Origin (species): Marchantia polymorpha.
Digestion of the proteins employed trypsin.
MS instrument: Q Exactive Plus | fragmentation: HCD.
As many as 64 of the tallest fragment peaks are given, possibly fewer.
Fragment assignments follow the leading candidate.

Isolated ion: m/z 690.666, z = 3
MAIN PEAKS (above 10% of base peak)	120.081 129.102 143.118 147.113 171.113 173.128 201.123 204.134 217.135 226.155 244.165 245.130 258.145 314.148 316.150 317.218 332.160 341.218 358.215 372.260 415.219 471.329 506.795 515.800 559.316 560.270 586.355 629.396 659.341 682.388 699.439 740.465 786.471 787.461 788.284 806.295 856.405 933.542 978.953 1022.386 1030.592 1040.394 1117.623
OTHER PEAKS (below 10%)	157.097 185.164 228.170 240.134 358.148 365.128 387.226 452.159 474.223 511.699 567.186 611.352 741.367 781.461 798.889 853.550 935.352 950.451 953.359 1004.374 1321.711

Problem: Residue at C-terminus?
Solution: K (lysine).

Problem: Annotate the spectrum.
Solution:
y1 147.11
y2 244.17
y3 372.26
y4 471.33
y5 586.36
y6 699.44
y7 786.47
y8 933.54
y9 1030.59
y9++ 515.80
y10 1117.62
y10++ 559.32
y12 1321.71
y14++ 798.89
y15++ 856.41
y17++ 950.45
y18++ 978.95
b2 171.11
b3 258.15
b5 474.22
b8 806.30
b9 953.36
b10 1040.39
y1-H2O 129.10
y2-H2O 226.16
y6-H2O++ 341.22
y9-H2O++ 506.80
b3-H2O 240.13
b8-H2O 788.28
b9-H2O 935.35
b10-H2O 1022.39
a2 143.12
internal SI-CO 173.13
internal SI 201.12
internal VK 228.17
internal FSP-H2O 314.15
internal SID 316.15
internal FSP 332.16
internal C[Carbamidomethyl]GF 365.13
internal SIDV 415.22
internal C[Carbamidomethyl]GFS 452.16
internal PFSID 560.27
internal PFSIDV 659.34
immonium F 120.08

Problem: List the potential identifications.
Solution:
- LGSTDDC[Carbamidomethyl]GFSPFSIDVKPK, probability 0.99
Likely interfering peptide: MIIVGSITGNSNTVAGNVPPK (3+, m/z 690.37): b2 245.13, b3 358.22, y6 611.35, y7 682.39, y8 781.46